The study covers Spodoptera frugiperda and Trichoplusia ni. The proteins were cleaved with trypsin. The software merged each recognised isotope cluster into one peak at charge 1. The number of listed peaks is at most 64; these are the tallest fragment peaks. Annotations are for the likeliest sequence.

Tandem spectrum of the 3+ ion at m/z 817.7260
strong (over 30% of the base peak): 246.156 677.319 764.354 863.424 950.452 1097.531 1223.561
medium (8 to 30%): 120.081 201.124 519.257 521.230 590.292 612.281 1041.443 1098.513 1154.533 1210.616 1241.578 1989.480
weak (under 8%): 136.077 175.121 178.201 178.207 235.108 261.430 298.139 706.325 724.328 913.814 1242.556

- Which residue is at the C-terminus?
  It is arginine (R).

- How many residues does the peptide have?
  Residue count: 24.

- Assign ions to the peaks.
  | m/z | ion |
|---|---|
| 120.08 | imm. F |
| 175.12 | y1 |
| 201.12 | VT internal |
| 235.11 | FS internal |
| 246.16 | y2 |
| 519.26 | y5 |
| 521.23 | b10^2 |
| 590.29 | y6 |
| 612.28 | b12-H2O^2 |
| 677.32 | y7 |
| 706.33 | b7-H2O |
| 724.33 | b7 |
| 764.35 | y8 |
| 863.42 | y9 |
| 950.45 | y10 |
| 1041.44 | b10 |
| 1097.53 | y11 |
| 1154.53 | b11 |
| 1210.62 | y12 |
| 1223.56 | b12-H2O |
| 1241.58 | b12 |

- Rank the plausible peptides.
  #1 SPSHESVTTDLSLFSVSSAASDAR (prob. 99%)

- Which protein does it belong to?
  Uncharacterized protein LOC118278383 (LOC118278383, A0A9R0F1Z5, Spodoptera frugiperda), residues 14 to 37 (not unique: other genes encoding it, 1).